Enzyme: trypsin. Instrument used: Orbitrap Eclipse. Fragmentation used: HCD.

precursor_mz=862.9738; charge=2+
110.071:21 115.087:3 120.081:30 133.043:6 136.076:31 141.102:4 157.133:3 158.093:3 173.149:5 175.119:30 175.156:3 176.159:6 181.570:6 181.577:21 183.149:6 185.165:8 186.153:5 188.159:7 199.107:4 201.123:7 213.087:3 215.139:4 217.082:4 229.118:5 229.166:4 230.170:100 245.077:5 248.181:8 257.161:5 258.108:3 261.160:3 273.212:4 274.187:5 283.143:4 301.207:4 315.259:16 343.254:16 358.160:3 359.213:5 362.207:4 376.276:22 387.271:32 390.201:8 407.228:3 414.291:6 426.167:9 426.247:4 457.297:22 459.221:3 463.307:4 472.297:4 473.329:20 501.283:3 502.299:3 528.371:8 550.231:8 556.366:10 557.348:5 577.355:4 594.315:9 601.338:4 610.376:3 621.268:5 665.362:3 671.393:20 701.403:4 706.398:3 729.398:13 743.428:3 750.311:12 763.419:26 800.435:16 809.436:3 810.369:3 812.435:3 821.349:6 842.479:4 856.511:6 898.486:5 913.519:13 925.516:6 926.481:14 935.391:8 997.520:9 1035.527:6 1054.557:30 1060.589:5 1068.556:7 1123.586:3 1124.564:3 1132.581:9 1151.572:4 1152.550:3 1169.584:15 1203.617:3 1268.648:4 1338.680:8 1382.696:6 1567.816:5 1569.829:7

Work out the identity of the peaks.
y1 +R	175.12
y2 +V	274.19
y3 +L	387.27
y4 +D	502.30
y5 +Y	665.36
y6 +F	812.44
y7 +I	925.52
y8 +E	1054.56
y9 +N[Deamidated]	1169.58
y10 +V	1268.65
y11 +N	1382.70
b1 +[TMT6plex]-I	343.25
b2 +N	457.30
b3 +V	556.37
b4 +N[Deamidated]	671.39
b5 +E	800.44
b6 +I	913.52
b7 +F	1060.59
b9 +YD	1338.68
y1-NH3	158.09
y2-NH3	257.16
y9-H2O	1151.57
y9-NH3	1152.55
a1	315.26
a3	528.37
internal N[Deamidated]EI	358.16
internal EIF	390.20
internal FYD	426.17
imm F	120.08
imm Y	136.08
intact tag	230.17

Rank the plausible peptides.
[TMT6plex]-INVN[Deamidated]EIFYDLVR, 99%